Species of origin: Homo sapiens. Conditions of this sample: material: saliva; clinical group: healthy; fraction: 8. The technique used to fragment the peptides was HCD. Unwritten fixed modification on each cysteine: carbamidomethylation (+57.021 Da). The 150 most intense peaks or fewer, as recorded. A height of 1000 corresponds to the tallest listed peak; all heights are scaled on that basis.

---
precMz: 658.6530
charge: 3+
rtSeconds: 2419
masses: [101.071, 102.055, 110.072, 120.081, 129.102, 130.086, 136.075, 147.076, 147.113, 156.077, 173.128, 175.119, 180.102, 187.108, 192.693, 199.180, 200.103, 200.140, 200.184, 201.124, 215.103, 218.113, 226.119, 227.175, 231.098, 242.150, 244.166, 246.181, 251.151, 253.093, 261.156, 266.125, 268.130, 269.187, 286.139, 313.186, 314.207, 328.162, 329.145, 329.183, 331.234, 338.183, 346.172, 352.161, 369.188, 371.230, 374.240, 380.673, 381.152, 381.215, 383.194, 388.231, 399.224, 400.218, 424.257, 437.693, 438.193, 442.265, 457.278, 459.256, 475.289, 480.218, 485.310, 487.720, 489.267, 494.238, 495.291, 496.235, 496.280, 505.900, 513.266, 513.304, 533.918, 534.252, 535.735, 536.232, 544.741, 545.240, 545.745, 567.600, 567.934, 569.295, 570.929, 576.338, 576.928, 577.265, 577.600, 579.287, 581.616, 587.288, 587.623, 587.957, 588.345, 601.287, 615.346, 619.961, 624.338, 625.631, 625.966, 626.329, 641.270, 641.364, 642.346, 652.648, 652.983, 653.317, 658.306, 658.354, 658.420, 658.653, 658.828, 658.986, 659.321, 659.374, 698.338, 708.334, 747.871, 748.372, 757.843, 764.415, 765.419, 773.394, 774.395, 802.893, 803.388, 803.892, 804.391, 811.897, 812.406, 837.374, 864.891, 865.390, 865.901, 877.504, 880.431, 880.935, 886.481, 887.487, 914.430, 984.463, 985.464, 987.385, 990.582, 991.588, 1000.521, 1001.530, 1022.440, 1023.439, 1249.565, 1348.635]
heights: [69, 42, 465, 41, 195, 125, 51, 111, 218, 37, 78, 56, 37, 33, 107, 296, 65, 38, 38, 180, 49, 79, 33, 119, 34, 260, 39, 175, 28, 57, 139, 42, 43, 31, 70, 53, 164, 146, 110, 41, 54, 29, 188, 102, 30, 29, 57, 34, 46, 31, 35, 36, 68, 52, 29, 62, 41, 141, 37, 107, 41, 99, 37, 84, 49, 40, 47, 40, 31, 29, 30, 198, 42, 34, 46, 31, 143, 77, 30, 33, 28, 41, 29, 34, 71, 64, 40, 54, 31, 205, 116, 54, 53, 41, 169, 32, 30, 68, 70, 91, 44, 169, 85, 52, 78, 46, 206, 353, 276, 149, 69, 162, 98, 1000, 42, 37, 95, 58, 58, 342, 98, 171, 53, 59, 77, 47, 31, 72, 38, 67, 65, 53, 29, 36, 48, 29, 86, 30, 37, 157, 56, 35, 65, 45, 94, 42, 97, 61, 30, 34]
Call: VDHQVEEHNIFHNEVK 99%
PTMs: none; Calculated mass: 1972.9391 Da; Share of listed intensity explained: 37%; Bonds covered: 14 of 15; Species: Homo sapiens; Order not fixed by the main ion series: N13-E14
Peak annotations: y1 (147.11) | y2 (246.18) | y4 (489.27) | y5 (626.33) | y6 (773.39) | y7 (886.48) | y8 (1000.52) | y9^2 (569.30) | y11^2 (698.34) | y12^2 (747.87) | y13^2 (811.90) | y14^2 (880.43) | y14^3 (587.29) | y15^3 (625.63) | b2 (215.10) | b3 (352.16) | b4 (480.22) | b5 (579.29) | b6 (708.33) | b7 (837.37) | b8^2 (487.72) | b9^2 (544.74) | b10^2 (601.29) | b11 (1348.64) | b14^2 (864.89) | b15^2 (914.43) | y1-18 (129.10) | y1-17 (130.09) | y13-18^2 (802.89) | y13-17^2 (803.39) | b9-18^2 (535.74) | a2 (187.11) | p-18^3 (652.65) | p-17^3 (652.98) | p^3 (658.65) | internal DHQ (381.15) | internal HQVE (494.24) | imm(Q) (101.07) | imm(E) (102.06) | imm(H) (110.07) | imm(F) (120.08) | b9-18^2+i (536.23) | b9^2+i (545.24) | b9^2+2i (545.75) | y14^3+i (587.62) | y14^3+2i (587.96) | y15^3+i (625.97) | p-17^3+i (653.32) | p^3+i (658.99) | p^3+2i (659.32) | y12^2+i (748.37) | y6+i (774.40) | y13-17^2+i (803.89) | y13-17^2+2i (804.39) | y13^2+i (812.41) | b14^2+i (865.39) | y14^2+i (880.94) | y7+i (887.49) | y8+i (1001.53)